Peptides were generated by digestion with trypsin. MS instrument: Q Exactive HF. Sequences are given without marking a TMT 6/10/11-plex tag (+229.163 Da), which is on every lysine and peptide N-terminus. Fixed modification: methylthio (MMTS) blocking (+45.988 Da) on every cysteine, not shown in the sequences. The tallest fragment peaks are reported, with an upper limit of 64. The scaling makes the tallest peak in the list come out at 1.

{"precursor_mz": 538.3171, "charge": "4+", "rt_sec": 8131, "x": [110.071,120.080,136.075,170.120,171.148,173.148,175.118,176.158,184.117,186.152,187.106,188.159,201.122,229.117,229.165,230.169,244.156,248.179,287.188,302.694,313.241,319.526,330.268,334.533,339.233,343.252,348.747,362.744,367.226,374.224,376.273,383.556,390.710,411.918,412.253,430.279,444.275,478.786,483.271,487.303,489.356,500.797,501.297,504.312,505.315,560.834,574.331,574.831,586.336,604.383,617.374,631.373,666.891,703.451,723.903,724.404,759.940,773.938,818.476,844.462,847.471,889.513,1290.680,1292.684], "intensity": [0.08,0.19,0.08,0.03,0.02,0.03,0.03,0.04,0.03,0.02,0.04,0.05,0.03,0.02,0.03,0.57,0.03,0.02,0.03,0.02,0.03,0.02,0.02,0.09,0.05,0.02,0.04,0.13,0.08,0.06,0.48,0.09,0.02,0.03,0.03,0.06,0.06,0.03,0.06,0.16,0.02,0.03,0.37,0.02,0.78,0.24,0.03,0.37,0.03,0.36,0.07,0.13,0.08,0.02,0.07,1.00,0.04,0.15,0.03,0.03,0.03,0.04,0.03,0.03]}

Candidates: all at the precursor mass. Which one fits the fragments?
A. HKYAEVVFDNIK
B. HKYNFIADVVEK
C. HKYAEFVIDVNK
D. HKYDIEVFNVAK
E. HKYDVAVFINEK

B - HKYNFIADVVEK.

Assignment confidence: 0.99
Fragment assignments: imm(H) at 110.071, imm(F) at 120.080, imm(Y) at 136.075, b1++ at 184.117, int. VE-CO at 201.122, int. VE at 229.117, cleaved tag at 230.169, y2-H2O++ at 244.156, y3++ at 302.694, b4+++ at 334.533, a1 at 339.233, b2++ at 362.744, b1 at 367.226, y1 at 376.273, b5+++ at 383.556, b3++ at 444.275, b8+++ at 483.271, y2-H2O at 487.303, b4++ at 501.297, y2 at 505.315, b5++ at 574.831, y3 at 604.383, b6++ at 631.373, b7++ at 666.891, y4 at 703.451, b8++ at 724.404, b9++ at 773.938, y5 at 818.476, y6 at 889.513